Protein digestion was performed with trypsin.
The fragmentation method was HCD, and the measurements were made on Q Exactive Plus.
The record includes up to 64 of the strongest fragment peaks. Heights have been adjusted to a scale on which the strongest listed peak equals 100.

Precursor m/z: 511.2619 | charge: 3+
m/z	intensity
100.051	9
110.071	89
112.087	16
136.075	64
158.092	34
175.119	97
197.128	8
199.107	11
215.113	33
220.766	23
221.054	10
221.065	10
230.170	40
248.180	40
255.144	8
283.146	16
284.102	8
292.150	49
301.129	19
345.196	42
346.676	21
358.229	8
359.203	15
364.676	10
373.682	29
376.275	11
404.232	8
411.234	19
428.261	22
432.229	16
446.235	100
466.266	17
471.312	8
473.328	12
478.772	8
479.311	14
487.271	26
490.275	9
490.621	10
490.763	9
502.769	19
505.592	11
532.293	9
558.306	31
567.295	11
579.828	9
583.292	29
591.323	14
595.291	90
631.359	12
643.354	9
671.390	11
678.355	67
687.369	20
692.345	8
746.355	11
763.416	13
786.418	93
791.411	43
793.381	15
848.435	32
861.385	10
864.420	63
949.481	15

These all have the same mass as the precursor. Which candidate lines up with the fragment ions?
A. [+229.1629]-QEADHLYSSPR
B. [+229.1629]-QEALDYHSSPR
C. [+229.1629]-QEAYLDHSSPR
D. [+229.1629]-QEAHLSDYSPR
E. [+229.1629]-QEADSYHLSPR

[+229.1629]-QEALDYHSSPR, labeled B. The counts of b and y ions that match are 6 for A, 14 for B, 9 for C, 5 for D and 5 for E.

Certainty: 0.99
Peaks accounted for: 110.071 [imm H], 112.087 [imm R-NH3], 136.075 [imm Y], 158.092 [y1-NH3], 175.119 [y1], 230.170 [whole tag], 255.144 [y2-NH3], 283.146 [y5-H2O^2], 292.150 [y5^2], 301.129 [int YH], 358.229 [b1], 359.203 [y3], 364.676 [y6-H2O^2], 373.682 [y6^2], 446.235 [y4], 487.271 [b2], 558.306 [b3], 583.292 [y5], 671.390 [b4], 746.355 [y6], 786.418 [b5], 861.385 [y7], 949.481 [b6]